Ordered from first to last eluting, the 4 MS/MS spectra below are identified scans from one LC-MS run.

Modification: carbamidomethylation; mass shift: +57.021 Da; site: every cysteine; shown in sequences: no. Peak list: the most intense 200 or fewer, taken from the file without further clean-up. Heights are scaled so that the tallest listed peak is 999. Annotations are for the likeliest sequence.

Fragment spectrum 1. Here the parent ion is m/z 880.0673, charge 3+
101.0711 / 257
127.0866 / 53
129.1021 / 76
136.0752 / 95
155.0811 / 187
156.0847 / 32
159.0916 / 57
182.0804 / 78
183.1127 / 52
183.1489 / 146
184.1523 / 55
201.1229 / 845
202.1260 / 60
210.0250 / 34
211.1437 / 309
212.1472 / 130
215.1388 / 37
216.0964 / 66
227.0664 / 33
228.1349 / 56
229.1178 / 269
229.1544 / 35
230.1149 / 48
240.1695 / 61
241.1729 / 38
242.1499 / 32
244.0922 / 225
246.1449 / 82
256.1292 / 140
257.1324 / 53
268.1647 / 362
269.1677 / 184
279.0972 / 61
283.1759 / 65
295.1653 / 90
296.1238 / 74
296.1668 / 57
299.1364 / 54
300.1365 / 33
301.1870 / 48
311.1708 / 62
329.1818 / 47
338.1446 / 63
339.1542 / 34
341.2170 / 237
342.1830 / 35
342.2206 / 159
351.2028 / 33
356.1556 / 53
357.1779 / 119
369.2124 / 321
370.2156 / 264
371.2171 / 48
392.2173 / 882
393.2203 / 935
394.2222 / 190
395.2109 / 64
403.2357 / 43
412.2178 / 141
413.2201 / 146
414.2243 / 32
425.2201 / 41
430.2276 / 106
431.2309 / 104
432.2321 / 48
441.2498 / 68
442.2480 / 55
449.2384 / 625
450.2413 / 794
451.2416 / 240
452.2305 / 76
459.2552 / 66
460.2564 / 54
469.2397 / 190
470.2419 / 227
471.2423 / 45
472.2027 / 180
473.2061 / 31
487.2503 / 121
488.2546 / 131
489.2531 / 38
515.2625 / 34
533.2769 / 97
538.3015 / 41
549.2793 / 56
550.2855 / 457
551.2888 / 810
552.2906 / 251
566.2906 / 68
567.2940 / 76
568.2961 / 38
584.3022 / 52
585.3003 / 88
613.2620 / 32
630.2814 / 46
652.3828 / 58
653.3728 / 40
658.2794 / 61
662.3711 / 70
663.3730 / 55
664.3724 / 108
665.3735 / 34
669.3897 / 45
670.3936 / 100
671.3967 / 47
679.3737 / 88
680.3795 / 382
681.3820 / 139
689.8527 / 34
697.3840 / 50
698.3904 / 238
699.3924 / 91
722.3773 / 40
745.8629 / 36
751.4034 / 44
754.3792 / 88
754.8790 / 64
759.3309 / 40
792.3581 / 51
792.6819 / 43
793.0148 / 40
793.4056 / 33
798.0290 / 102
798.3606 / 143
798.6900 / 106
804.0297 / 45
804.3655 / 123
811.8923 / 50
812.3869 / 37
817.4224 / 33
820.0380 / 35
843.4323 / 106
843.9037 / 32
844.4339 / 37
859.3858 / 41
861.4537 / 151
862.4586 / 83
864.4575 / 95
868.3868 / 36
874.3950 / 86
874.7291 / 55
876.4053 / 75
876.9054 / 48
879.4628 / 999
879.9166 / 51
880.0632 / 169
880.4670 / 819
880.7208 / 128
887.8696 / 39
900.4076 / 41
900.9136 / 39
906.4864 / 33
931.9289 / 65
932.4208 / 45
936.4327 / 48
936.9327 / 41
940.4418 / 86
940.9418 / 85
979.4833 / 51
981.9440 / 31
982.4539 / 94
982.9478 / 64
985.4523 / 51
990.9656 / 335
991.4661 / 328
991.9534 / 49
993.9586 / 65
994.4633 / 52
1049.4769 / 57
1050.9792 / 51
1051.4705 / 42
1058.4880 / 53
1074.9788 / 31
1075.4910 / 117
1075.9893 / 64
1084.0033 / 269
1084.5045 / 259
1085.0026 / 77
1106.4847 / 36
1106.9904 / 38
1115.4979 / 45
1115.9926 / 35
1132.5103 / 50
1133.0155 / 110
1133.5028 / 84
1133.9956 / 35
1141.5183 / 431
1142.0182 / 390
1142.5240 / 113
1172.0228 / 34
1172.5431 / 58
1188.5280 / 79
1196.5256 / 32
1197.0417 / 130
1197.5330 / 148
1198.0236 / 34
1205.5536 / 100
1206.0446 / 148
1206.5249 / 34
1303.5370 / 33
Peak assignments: immonium Q (101.0711) | immonium Y (136.0752) | immonium W (159.0916) | y1+ (182.0804) | a2+ (201.1229) | a2+ M+1 (202.1260) | b2+ (229.1178) | y2-NH3+ (279.0972) | y2+ (296.1238) | a3+ (329.1818) | b3+ (357.1779) | b4+ (472.2027) | b4+ M+1 (473.2061) | b5+ (658.2794) | y12++ (689.8527) | y6+ (722.3773) | y13-NH3++ (745.8629) | y13++ (754.3792) | y13++ M+1 (754.8790) | b6+ (759.3309) | y20+++ (804.0297) | y20+++ M+1 (804.3655) | y14++ (811.8923) | y14++ M+1 (812.3869) | y8+ (864.4575) | parent-NH3+++ (874.3950) | parent-NH3+++ M+1 (874.7291) | y15++ (876.4053) | y15++ M+1 (876.9054) | b14++ (887.8696) | y16-NH3++ (931.9289) | y16++ (940.4418) | y16++ M+1 (940.9418) | y9+ (979.4833) | y17-NH3++ (982.4539) | y17-NH3++ M+1 (982.9478) | y17++ (990.9656) | y17++ M+1 (991.4661) | b18-H2O++ (1049.4769) | b18++ (1058.4880) | y18-NH3++ (1075.4910) | y18-NH3++ M+1 (1075.9893) | y18++ (1084.0033) | y18++ M+1 (1084.5045) | y18++ M+2 (1085.0026) | b19++ (1115.4979) | b19++ M+1 (1115.9926) | y19-H2O++ (1132.5103) | y19-NH3++ (1133.0155) | y19++ (1141.5183) | y19++ M+1 (1142.0182) | y19++ M+2 (1142.5240) | y20-NH3++ (1197.0417) | y20-NH3++ M+1 (1197.5330) | y20++ (1205.5536)
Candidate: DLQDWTQEDERDKDAAKANLNY (confident, 99%)

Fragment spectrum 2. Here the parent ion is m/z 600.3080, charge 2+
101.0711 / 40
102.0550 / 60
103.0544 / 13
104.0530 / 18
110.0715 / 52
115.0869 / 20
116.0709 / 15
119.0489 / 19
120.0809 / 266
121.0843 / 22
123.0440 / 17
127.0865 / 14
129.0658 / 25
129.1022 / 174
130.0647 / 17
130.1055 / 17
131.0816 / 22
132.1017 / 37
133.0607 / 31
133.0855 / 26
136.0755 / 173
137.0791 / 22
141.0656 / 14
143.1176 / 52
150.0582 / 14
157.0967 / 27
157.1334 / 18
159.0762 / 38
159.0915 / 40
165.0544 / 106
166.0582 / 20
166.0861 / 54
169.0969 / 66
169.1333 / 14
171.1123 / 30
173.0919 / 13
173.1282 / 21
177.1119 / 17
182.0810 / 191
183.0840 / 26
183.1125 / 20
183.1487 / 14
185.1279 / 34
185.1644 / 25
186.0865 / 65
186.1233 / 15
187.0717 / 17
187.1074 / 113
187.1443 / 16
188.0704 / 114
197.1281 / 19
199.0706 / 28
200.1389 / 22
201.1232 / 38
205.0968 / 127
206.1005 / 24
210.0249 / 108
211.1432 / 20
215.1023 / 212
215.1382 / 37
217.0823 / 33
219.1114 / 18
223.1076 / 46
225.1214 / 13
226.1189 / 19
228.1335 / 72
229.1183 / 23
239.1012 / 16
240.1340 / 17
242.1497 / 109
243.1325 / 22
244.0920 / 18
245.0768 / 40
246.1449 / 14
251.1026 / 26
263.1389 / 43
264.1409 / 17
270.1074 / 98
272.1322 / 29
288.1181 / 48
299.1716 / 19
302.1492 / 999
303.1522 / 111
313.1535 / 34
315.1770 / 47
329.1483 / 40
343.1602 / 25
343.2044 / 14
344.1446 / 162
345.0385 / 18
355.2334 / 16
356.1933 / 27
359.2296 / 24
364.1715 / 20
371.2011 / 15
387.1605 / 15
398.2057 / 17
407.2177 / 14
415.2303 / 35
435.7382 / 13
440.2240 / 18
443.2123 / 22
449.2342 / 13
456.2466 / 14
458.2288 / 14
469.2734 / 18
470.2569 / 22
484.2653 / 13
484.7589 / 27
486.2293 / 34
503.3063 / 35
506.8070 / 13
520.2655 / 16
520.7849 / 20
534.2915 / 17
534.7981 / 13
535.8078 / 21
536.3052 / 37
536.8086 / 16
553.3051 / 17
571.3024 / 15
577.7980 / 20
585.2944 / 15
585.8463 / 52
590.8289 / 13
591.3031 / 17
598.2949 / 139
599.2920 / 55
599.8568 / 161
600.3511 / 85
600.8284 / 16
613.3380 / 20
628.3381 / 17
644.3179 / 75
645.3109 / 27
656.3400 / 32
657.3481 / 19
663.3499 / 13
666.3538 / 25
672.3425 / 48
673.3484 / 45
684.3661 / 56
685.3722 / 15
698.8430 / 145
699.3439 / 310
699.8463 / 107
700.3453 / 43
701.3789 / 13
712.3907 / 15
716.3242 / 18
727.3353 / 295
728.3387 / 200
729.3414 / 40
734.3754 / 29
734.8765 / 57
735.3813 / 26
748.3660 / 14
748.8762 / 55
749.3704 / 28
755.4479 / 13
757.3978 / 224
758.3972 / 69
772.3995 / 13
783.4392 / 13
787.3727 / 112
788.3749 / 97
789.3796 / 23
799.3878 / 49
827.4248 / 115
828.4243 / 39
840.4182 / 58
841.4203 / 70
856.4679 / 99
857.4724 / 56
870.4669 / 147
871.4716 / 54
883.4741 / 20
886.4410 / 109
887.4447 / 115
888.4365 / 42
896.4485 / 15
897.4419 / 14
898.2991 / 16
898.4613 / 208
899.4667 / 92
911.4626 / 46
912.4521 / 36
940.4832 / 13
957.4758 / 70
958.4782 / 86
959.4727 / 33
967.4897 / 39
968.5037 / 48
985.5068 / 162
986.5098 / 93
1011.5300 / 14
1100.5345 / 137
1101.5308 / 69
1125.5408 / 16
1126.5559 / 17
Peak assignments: immonium E (102.0550) | immonium W (159.0915) | a2+ (187.1074) | y1+ (205.0968) | y1+ M+1 (206.1005) | b2+ (215.1023) | y2+ (302.1492) | y2+ M+1 (303.1522) | b3+ (344.1446) | int(RDAP) (440.2240) | b4+ (443.2123) | parent-H2O++ (591.3031) | y5+ (644.3179) | b6+ (712.3907) | y6+ (757.3978) | y6+ M+1 (758.3972) | b7+ (827.4248) | b7+ M+1 (828.4243) | y7+ (856.4679) | y7+ M+1 (857.4724) | a8+ (870.4669) | a8+ M+1 (871.4716) | b8+ (898.4613) | b8+ M+1 (899.4667) | y8-H2O+ (967.4897) | y8+ (985.5068) | y8+ M+1 (986.5098) | y9+ (1100.5345) | y9+ M+1 (1101.5308)
Candidate: VDEVIRDAPW (confident, 99%)
Probably mixed in: SARPADEIAVDRDVPW (3+), giving b2+ (159.0762) | b3+ (315.1770) | b6+ (598.2949) | y5+ (672.3425) | b7+ (727.3353) | y6+ (787.3727) | b8+ (840.4182) | y7+ (886.4410) | b9+ (911.4626) | y8+ (957.4758)

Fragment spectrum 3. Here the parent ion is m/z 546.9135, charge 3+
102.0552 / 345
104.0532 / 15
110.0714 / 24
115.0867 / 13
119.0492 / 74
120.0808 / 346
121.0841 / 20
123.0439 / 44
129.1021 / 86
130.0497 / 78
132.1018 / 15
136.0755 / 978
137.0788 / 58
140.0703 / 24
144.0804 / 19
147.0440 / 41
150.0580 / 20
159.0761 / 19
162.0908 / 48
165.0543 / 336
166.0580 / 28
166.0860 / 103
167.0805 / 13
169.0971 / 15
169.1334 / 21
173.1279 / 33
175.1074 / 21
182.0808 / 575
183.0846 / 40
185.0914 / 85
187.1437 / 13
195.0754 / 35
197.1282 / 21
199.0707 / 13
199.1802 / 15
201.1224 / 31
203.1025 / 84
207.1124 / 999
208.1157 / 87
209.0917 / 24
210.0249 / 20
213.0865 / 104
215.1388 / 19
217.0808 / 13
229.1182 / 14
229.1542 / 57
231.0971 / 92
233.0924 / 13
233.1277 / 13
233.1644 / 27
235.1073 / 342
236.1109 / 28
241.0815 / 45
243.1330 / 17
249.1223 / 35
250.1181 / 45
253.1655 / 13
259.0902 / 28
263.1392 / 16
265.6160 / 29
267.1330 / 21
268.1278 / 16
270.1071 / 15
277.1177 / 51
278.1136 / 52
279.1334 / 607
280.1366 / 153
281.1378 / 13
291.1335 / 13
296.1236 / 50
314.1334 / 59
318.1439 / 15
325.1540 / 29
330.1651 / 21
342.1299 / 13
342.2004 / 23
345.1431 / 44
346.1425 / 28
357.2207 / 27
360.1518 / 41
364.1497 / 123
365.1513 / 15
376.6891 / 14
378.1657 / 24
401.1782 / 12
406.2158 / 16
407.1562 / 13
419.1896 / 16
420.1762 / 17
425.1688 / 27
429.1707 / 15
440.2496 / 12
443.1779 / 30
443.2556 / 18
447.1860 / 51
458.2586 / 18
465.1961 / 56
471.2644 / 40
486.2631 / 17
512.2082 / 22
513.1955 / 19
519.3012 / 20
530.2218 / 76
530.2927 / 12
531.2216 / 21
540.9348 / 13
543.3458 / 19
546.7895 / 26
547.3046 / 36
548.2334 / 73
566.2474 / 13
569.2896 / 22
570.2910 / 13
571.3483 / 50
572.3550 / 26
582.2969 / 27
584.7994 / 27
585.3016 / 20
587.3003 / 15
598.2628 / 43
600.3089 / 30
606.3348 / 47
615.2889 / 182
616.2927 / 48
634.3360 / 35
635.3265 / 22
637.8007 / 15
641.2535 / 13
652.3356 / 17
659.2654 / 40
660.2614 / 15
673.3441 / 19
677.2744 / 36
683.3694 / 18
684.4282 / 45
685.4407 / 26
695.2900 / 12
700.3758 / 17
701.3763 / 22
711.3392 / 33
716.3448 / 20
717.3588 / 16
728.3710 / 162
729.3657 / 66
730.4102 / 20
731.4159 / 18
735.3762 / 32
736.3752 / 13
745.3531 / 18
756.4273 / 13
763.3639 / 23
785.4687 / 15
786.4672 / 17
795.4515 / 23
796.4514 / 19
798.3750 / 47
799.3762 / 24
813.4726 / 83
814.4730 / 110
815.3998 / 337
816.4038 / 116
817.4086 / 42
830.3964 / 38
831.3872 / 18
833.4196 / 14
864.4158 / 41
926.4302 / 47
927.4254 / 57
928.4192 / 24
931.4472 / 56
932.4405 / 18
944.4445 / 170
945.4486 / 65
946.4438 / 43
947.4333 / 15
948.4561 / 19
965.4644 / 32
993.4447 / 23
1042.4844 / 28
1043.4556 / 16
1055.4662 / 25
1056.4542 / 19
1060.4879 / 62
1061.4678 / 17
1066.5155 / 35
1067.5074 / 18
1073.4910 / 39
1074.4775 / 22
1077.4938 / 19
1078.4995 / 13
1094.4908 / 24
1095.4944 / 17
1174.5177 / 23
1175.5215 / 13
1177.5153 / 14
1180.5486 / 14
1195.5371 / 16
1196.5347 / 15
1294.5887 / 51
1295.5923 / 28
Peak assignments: immonium E (102.0552) | immonium F (120.0808) | immonium F M+1 (121.0841) | immonium Y (136.0755) | immonium Y M+1 (137.0788) | int(SL-CO) (173.1279) | int(TT-CO) (175.1074) | y1+ (182.0808) | y1+ M+1 (183.0846) | int(TT-H2O) (185.0914) | int(ES-H2O) (199.0707) | int(SL) (201.1224) | int(TT) (203.1025) | a2+ (207.1124) | a2+ M+1 (208.1157) | int(ET-H2O) (213.0865) | int(ES) (217.0808) | int(ET) (231.0971) | b2+ (235.1073) | b2+ M+1 (236.1109) | int(EE-H2O) (241.0815) | int(FE-CO) (249.1223) | int(NY-CO) (250.1181) | int(EE) (259.0902) | int(FE) (277.1177) | int(NY) (278.1136) | int(ESL) (330.1651) | y2+ (345.1431) | int(SLR) (357.2207) | int(FET-H2O) (360.1518) | b3+ (364.1497) | b3+ M+1 (365.1513) | int(FET) (378.1657) | b4-H2O+ (447.1860) | b4+ (465.1961) | int(SLRN) (471.2644) | int(ESLR) (486.2631) | b5+ (566.2474) | y4-NH3+ (598.2628) | y4+ (615.2889) | y4+ M+1 (616.2927) | b6-H2O+ (677.2744) | b6+ (695.2900) | y5-NH3+ (711.3392) | y5+ (728.3710) | y6-NH3+ (798.3750) | y6-NH3+ M+1 (799.3762) | y6+ (815.3998) | y6+ M+1 (816.4038) | y6+ M+2 (817.4086) | y7-H2O+ (926.4302) | y7-NH3+ (927.4254) | y7+ (944.4445) | y7+ M+1 (945.4486) | y7+ M+2 (946.4438) | y8-NH3+ (1056.4542) | y8+ (1073.4910) | b10+ (1180.5486) | b11+ (1294.5887) | b11+ M+1 (1295.5923)
Candidate: SFETTEESLRNYY (confident, 99%)

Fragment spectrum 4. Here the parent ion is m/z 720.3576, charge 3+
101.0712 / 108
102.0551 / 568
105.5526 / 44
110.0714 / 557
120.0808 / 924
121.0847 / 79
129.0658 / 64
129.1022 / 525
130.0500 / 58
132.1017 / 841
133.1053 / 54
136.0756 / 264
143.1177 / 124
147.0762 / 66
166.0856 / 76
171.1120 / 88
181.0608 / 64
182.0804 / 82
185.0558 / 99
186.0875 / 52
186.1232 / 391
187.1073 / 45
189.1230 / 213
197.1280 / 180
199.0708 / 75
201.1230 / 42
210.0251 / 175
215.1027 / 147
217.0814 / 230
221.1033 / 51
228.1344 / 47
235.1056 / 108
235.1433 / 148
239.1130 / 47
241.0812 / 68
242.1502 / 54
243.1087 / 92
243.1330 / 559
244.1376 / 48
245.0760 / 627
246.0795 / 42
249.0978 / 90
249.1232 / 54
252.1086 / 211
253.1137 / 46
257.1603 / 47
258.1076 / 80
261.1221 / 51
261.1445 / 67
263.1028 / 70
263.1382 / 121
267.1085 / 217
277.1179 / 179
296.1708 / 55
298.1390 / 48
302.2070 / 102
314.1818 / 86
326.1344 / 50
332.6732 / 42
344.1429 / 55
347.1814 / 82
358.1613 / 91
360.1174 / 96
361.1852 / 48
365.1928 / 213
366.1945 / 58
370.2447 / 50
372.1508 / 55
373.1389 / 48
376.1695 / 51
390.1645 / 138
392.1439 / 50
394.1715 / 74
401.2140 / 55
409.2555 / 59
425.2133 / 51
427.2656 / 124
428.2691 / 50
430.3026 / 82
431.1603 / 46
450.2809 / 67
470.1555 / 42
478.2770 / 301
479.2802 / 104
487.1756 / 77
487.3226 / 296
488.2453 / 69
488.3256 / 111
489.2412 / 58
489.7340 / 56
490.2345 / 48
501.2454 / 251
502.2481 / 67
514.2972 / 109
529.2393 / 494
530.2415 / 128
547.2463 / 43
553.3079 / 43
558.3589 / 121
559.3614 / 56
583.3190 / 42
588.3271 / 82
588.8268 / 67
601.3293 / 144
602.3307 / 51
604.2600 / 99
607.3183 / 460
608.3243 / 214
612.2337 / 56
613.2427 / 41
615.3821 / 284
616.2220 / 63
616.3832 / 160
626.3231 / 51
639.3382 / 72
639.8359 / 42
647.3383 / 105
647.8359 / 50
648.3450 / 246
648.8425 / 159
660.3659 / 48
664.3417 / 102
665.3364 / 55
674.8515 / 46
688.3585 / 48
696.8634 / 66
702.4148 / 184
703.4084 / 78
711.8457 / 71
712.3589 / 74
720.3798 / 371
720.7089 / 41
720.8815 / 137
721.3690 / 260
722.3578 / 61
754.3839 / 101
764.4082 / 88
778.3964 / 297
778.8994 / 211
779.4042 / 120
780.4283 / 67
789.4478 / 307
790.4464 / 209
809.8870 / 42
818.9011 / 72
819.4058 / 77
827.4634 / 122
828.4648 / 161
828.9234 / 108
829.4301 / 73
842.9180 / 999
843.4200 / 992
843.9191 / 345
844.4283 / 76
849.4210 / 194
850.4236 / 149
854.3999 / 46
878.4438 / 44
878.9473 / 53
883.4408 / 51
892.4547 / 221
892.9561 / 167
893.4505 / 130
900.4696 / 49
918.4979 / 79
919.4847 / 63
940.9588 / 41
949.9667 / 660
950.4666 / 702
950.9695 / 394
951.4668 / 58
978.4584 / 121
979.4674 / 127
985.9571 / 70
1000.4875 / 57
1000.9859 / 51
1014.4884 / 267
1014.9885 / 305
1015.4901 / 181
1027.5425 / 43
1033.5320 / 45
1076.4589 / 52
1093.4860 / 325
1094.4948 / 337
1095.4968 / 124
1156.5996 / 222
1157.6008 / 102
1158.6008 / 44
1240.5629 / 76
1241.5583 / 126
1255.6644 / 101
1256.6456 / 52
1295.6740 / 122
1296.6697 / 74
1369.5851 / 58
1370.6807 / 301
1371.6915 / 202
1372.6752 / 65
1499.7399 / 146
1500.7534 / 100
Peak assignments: immonium E (102.0551) | immonium H (110.0714) | y1+ (132.1017) | y1+ M+1 (133.1053) | immonium Y (136.0756) | a2+ (235.1433) | y2-H2O+ (243.1330) | y2-H2O+ M+1 (244.1376) | y2+ (261.1445) | b2+ (263.1382) | int(EVD-H2O) (326.1344) | int(EVD) (344.1429) | y3-H2O+ (358.1613) | y3+ (376.1695) | int(PYE) (390.1645) | a4+ (501.2454) | a4+ M+1 (502.2481) | b4+ (529.2393) | b4+ M+1 (530.2415) | int(PEVAR) (553.3079) | int(PYEVD) (604.2600) | b11-H2O++ (639.3382) | b11-H2O++ M+1 (639.8359) | b11++ (648.3450) | b11++ M+1 (648.8425) | b12-NH3++ (688.3585) | b12++ (696.8634) | b13++ (778.3964) | b13++ M+1 (778.8994) | b13++ M+2 (779.4042) | b14++ (842.9180) | b14++ M+1 (843.4200) | b14++ M+2 (843.9191) | b14++ M+3 (844.4283) | b7+ (854.3999) | b15-H2O++ (883.4408) | b15++ (892.4547) | b15++ M+1 (892.9561) | b15++ M+2 (893.4505) | b16-H2O++ (940.9588) | b16++ (949.9667) | b16++ M+1 (950.4666) | b16++ M+2 (950.9695) | b16++ M+3 (951.4668) | b17++ (1014.4884) | b17++ M+1 (1014.9885) | b17++ M+2 (1015.4901) | b11+ (1295.6740) | b11+ M+1 (1296.6697)
Candidate: YVEHPEVARLTPYEVDEL (confident, 99%)

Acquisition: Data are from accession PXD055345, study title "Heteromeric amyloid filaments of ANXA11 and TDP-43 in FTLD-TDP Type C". Organism: Homo sapiens. Sample details: material: prefrontal cortex, sarkosyl-insoluble filament extract; clinical group: FTLD-TDP type C; extract: sarkosyl-insoluble, chymotrypsin digest; fraction: 2. Enzyme: chymotrypsin. MS/MS on Q Exactive Plus, fragmentation by HCD.